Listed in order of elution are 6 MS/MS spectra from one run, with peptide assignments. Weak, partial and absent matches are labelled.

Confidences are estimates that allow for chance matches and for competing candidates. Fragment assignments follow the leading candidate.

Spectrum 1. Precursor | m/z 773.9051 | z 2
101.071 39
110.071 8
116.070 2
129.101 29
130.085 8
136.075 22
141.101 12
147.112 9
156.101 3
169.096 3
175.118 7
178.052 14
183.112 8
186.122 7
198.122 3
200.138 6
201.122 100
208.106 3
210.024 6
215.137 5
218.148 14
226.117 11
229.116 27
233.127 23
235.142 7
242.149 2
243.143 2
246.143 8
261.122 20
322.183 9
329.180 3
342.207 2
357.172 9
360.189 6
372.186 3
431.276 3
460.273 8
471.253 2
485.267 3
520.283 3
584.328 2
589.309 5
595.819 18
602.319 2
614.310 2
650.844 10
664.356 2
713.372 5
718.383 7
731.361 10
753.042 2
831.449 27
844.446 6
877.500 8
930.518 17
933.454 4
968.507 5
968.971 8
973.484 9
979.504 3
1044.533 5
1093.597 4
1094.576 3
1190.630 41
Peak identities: 147.112 y1, 218.148 y2, 460.273 y4, 589.309 y5, 831.449 y7, 930.518 y8, 1190.630 y10, 595.819 y10^2, 229.116 b2, 357.172 b3, 129.101 y1-H2O, 130.085 y1-NH3, 200.138 y2-H2O, 650.844 y11-H2O^2, 201.122 a2, 329.180 a3, 198.122 internal-QP-CO, 226.117 internal-QP, 233.127 internal-PY-CO, 242.149 internal-LQ, 243.143 internal-GK(+57.02), 261.122 internal-PY, 360.189 internal-PYV, 372.186 internal-GK(+57.02)E, 471.253 internal-VGK(+57.02)E, 485.267 internal-GK(+57.02)EL, 731.361 internal-PYVGK(+57.02)E, 101.071 immonium Q, 136.075 immonium Y
Peptide: DLQPYVGK(+57.02)ELEAK (prob. 70%)
Observed mass: 1545.796 Da

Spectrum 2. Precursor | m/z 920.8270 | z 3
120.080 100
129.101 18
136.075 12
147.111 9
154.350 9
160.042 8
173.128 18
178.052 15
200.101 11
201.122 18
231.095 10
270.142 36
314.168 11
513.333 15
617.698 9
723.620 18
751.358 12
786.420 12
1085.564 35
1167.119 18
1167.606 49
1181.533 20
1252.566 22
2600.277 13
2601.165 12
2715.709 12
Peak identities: 147.111 y1, 786.420 y7, 1085.564 y10, 314.168 b3, 129.101 y1-H2O
Peptide: ELALPPVSVRPAETVDAVEPGRMTPK at M+1 (prob. 60%)
Observed mass: 2759.459 Da (M+1 peak)

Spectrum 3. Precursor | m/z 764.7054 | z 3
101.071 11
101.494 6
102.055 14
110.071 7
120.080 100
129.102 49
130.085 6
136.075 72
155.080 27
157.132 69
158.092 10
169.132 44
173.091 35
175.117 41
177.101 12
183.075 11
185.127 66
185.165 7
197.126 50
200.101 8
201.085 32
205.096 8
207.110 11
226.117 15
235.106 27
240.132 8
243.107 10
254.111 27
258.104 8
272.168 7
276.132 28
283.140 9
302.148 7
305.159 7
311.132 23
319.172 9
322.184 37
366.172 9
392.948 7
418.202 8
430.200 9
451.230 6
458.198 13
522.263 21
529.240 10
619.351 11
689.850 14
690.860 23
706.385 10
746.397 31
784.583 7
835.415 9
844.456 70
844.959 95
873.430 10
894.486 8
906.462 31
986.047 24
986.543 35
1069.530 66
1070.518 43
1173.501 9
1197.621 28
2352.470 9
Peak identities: 175.117 y1, 322.184 y2, 451.230 y3, 226.117 y3^2, 522.263 y4, 706.385 y6, 835.415 y7, 906.462 y8, 1069.530 y9, 1197.621 y10, 201.085 b2, 158.092 y1-NH3, 305.159 y2-NH3, 183.075 b2-H2O, 254.111 b3-H2O, 311.132 b4-H2O, 458.198 b5-H2O, 529.240 b6-H2O, 102.055 a1, 173.091 a2, 157.132 internal-AL-CO, 177.101 internal-GF-CO, 185.127 internal-AL, 200.101 internal-AAG, 205.096 internal-GF, 207.110 internal-AY-CO, 235.106 internal-AY, 243.107 internal-NQ, 276.132 internal-AGF, 101.071 immonium Q, 120.080 immonium F, 136.075 immonium Y
Peptide: EAAGFAAYANQKYAEALAEFR at M+1 (prob. 95%)
Formula: C104H151N27O32
Intensity explained: 57%
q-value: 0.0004
Observed mass: 2291.094 Da (M+1 peak)

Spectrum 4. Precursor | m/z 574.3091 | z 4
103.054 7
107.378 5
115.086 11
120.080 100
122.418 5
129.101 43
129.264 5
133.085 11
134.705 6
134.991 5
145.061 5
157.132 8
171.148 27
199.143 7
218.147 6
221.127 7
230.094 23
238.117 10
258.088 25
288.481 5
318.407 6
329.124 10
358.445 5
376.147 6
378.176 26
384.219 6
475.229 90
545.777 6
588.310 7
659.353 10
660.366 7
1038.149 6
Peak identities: 218.147 y2, 378.176 y3, 475.229 y4, 238.117 y4^2, 588.310 y5, 659.353 y6, 199.143 b2, 129.101 y1-H2O, 171.148 a2, 230.094 internal-PC(+57.02)-CO, 258.088 internal-PC(+57.02), 329.124 internal-PC(+57.02)A, 376.147 internal-PYD, 120.080 immonium F
Peptide: VVKDGKSPYDALLTFALPC(+57.02)AK at M+1 (prob. 90%)
Formula: C105H169N25O30S
Intensity explained: 77%
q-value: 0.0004
Observed mass: 2293.207 Da (M+1 peak)

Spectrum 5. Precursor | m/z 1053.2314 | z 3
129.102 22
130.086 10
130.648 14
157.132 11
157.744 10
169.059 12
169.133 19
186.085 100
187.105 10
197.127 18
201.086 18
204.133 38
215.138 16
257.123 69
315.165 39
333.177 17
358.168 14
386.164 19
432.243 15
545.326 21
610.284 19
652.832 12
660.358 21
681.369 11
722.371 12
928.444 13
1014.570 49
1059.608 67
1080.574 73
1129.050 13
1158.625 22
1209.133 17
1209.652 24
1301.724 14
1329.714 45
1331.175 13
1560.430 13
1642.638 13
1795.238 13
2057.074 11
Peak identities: 204.133 y2, 333.177 y3, 432.243 y4, 545.326 y5, 660.358 y6, 1014.570 y10, 1329.714 y13, 1080.574 y20^2, 1158.625 y22^2, 1209.133 y23^2, 186.085 b2, 257.123 b3, 386.164 b4, 129.102 y1-H2O, 130.086 y1-NH3, 187.105 y2-NH3, 315.165 y3-H2O, 169.059 b2-NH3, 610.284 b7-NH3, 722.371 b8-H2O, 358.168 a4, 169.133 internal-VP-CO, 197.127 internal-VP, 201.086 internal-AE, 215.138 internal-LT
Peptide: ANAELGALTGVPHDRIVIAEDGVVVDLVEGK at M+1 (prob. 90%)
Formula: C138H230N38O46
Intensity explained: 74%
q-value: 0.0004
Observed mass: 3156.672 Da (M+1 peak)

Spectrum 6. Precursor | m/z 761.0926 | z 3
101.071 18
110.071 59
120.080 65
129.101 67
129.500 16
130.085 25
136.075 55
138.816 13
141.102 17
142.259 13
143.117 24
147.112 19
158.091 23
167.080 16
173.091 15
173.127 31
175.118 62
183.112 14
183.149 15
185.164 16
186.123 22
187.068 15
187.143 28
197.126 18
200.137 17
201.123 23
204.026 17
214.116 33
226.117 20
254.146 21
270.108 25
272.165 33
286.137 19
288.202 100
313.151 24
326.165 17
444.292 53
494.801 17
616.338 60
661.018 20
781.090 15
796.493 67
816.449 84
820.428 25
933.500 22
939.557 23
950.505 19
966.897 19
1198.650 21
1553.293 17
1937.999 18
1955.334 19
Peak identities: 175.118 y1, 444.292 y4, 616.338 y6, 816.449 y8, 1198.650 y12, 272.165 b3, 158.091 y1-NH3, 197.126 b2-H2O, 254.146 b3-H2O, 187.143 a2, 270.108 internal-PDG, 286.137 internal-DGI, 313.151 internal-PQS, 101.071 immonium Q
Peptide: TLGLLPQSSIAPDGITVGDLVGR at M+2 (prob. 75%)
Observed mass: 2280.256 Da (M+2 peak)

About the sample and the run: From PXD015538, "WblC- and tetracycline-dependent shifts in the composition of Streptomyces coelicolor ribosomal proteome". The sample under study is from Streptomyces coelicolor A3(2). The study tests whether the antibiotic-responsive transcription factor WblC (WhiB7) changes the protein composition of ribosomes during tetracycline stress in Streptomyces coelicolor. 70S ribosome fractions from untreated wild type, tetracycline-treated wild type and tetracycline-treated ΔwblC cells were compared by label-free quantitative proteomics. Sample details: strain: A3(2); material: 70S ribosome fraction; genotype: wild type; treatment: untreated. Protease: trypsin. Spectra were recorded on Q Exactive using HCD fragmentation.